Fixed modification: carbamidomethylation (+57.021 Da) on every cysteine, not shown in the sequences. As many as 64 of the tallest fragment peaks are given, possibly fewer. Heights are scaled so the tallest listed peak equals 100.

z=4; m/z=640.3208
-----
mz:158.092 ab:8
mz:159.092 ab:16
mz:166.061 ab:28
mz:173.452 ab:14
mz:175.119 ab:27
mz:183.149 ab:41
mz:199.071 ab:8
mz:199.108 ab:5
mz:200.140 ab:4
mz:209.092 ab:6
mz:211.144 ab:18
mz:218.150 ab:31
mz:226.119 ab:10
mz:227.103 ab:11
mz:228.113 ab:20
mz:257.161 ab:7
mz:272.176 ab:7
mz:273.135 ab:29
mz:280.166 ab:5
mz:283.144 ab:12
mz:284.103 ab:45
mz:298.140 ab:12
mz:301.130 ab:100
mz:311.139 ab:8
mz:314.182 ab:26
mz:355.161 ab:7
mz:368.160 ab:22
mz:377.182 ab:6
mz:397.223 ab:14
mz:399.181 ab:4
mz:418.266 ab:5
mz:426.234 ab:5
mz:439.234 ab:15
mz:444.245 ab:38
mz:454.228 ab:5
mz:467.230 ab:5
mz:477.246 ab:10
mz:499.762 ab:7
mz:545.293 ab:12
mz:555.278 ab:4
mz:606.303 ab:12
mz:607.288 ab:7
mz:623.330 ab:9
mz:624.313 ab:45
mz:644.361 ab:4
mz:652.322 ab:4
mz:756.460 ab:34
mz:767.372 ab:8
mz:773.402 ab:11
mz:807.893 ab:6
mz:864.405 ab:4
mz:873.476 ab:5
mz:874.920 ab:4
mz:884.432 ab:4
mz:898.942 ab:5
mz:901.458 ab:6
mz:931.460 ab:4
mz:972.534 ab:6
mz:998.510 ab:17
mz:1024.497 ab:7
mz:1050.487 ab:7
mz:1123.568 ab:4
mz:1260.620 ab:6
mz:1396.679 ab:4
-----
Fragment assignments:
218.150 y2
444.245 y4
545.293 y5
644.361 y6
773.402 y7
901.458 y8
998.510 y9
499.762 y9++
1396.679 y12
767.372 y13++
874.920 y15++
931.460 y16++
1024.497 y17++
301.130 b2
200.140 y2-H2O
426.234 y4-H2O
884.432 y8-NH3
454.228 b7-NH3++
273.135 a2
298.140 internal-PEA
355.161 internal-PQE
397.223 internal-PIW
555.278 internal-PQEVT
159.092 imm W
Candidate: YHPIWLNTHFNHPQEVTPEAK
Confidence: firm
Formula: C119H168N32O32; Precursor mass error: +1.5 ppm; Share of listed intensity explained: 40%; Protein: L-lysine 2,3-aminomutase (kamA, Q8RHX4); Protein positions: 224-244; Neutral mass: 2557.254 Da; Residues the ladder does not order: Y1-H2, P3-I4, N7-T8, F10-H12, P18-E19, A20-K21

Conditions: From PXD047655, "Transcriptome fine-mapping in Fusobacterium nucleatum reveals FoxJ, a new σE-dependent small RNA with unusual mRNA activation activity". Sample from Fusobacterium nucleatum subsp. nucleatum ATCC 23726. Sample details: strain: ATCC 23726; material: cells; genome: NZ_CP028109.1. Proteolysis: trypsin. Recorded with HCD fragmentation (instrument: Orbitrap Fusion).